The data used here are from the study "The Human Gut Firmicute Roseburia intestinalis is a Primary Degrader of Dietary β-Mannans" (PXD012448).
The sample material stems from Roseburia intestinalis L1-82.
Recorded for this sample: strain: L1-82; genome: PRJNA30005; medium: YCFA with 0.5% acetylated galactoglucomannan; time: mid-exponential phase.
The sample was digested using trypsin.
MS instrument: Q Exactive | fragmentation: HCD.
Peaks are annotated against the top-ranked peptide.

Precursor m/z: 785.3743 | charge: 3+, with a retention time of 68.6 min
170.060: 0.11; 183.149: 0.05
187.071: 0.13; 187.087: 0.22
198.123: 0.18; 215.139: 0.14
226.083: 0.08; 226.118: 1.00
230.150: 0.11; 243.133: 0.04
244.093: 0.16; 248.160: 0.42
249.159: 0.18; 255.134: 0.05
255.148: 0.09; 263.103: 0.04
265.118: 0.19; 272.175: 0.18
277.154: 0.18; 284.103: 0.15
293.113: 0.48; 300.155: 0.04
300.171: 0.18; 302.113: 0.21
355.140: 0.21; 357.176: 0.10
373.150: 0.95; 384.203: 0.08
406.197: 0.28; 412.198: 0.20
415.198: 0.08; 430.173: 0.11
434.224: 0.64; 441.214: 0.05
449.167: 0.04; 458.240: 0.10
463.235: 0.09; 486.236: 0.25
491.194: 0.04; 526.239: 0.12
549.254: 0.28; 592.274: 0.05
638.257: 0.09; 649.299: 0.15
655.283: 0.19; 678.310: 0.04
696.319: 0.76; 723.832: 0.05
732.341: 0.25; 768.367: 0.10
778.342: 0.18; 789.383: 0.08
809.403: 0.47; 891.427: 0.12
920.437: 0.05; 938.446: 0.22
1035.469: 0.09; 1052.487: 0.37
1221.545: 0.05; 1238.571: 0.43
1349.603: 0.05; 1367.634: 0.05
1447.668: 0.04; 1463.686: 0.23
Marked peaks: 248.160 (y2), 434.224 (y4), 549.254 (y5), 696.319 (y6), 809.403 (y7), 938.446 (y8), 1052.487 (y9), 1238.571 (y10), 1463.686 (y12), 732.341 (y12 2+), 187.071 (b2), 373.150 (b3), 486.236 (b4), 649.299 (b5), 778.342 (b6), 891.427 (b7), 230.150 (y2-H2O), 678.310 (y6-H2O), 920.437 (y8-H2O), 1035.469 (y9-NH3), 1221.545 (y10-NH3), 1349.603 (y11-NH3), 723.832 (y12-NH3 2+), 355.140 (b3-H2O), 458.240 (a4), 198.123 (PQ-CO internal), 215.139 (EL-CO internal), 226.083 (NE-H2O internal), 226.118 (PQ internal), 243.133 (EL internal), 244.093 (NE internal), 249.159 (LY-CO internal), 263.103 (FD internal), 265.118 (YE-CO internal), 272.175 (WL-CO internal), 277.154 (LY internal), 293.113 (YE internal), 300.171 (WL internal), 302.113 (DW internal), 357.176 (NEI internal), 406.197 (LYE internal), 412.198 (PQW internal), 415.198 (DWL internal), 430.173 (WNE internal), 449.167 (FDGE internal), 463.235 (WLY internal), 526.239 (PQWN internal), 592.274 (WLYE internal), 655.283 (PQWNE internal), 768.367 (PQWNEI internal)
Call: ADWLYELPQWNEIFDGETK (confidence 0.99)
PTMs: none; Elemental formula: C110H152N24O34; Theoretical neutral mass: 2353.0903 Da; Precursor error: +4.6 ppm; Explained intensity: 91%; Protein match: SEC-C domain-containing protein (RIL182_01641, C7G7Y5); Position in protein: 109-127; Protein's organism: Roseburia intestinalis; Order not fixed by the main ion series: A1-D2, P8-Q9, G16-E17, T18-K19